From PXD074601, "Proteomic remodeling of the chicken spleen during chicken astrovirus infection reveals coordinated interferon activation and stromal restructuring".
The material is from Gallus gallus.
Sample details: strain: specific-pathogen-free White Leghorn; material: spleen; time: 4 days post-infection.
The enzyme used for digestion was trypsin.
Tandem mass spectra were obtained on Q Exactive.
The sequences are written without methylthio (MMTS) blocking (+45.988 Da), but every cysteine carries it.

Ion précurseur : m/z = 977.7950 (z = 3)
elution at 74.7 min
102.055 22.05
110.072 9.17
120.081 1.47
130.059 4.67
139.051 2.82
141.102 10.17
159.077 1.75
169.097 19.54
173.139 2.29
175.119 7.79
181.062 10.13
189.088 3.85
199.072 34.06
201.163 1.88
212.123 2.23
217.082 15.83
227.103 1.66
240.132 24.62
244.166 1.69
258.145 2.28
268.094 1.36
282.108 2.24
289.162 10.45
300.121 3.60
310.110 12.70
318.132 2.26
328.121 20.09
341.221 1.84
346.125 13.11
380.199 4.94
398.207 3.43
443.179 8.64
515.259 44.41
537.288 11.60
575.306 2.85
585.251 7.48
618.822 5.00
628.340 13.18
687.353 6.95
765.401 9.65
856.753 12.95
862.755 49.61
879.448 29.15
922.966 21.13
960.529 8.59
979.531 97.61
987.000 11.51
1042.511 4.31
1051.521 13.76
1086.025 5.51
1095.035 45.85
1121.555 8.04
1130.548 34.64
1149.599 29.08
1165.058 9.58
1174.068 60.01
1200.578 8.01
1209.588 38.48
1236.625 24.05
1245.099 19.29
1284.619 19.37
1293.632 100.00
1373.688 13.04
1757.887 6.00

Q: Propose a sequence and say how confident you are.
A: [Acetyl]-SSEPAASASEQSPSSLHSPSSLHLPENR [99%]

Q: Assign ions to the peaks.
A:
102.055	a1
110.072	imm(H)
141.102	internal PA-CO
159.077	internal AS
169.097	internal PA
175.119	y1
189.088	a2
199.072	b2-H2O
217.082	b2
227.103	internal EP
289.162	y2
318.132	a3
346.125	b3
398.207	internal PAASA
443.179	b4
515.259	y4
575.306	y10++
585.251	b6
618.822	y11++
628.340	y5
687.353	y12++
765.401	y6
862.755	y25+++
879.448	y16++
922.966	y17++
987.000	y18++
1042.511	y19-H2O++
1051.521	y19++
1086.025	y20-H2O++
1095.035	y20++
1121.555	y21-H2O++
1130.548	y21++
1149.599	y10
1165.058	y22-H2O++
1174.068	y22++
1200.578	y23-H2O++
1209.588	y23++
1236.625	y11
1245.099	y24++
1284.619	y25-H2O++
1293.632	y25++
1373.688	y12
1757.887	y16